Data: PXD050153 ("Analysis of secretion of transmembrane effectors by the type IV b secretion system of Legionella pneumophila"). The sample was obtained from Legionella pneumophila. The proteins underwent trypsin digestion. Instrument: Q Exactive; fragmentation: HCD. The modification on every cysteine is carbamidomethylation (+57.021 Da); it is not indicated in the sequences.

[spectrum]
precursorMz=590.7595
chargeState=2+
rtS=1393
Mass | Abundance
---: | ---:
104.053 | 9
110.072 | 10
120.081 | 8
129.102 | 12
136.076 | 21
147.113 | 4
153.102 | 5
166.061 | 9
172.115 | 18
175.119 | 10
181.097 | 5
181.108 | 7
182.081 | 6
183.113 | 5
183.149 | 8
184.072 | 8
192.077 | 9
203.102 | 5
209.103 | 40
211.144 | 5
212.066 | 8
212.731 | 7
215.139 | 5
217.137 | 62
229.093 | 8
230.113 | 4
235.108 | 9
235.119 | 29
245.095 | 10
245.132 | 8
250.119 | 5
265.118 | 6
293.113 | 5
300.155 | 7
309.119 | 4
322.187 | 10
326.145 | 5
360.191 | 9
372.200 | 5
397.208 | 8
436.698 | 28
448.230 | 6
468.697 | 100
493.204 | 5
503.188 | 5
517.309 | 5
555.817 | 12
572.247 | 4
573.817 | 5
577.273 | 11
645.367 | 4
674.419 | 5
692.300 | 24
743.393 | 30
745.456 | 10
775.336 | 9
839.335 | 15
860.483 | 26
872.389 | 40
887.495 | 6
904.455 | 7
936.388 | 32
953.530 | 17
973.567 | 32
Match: MLPM[Oxidation]DESWR (99%)
Mods: oxidation on M4
Molecular formula: C50H77N13O16S2
Calculated mass: 1179.5053 Da
Error: -0.7 ppm
Observed mass: 1179.504 Da
Stretches of unproven order: M1-L2, S7-W8
Assignments: {"immonium M": 104.053, "y_1": 175.119, "a_2": 217.137, "b_2": 245.132, "y_7-CH4SO++": 436.698, "y_3": 448.230, "y_7++": 468.697, "y_4": 577.273, "y_5": 692.300, "y_6-CH4SO": 775.336, "y_6": 839.335, "y_7-CH4SO": 872.389, "y_7": 936.388}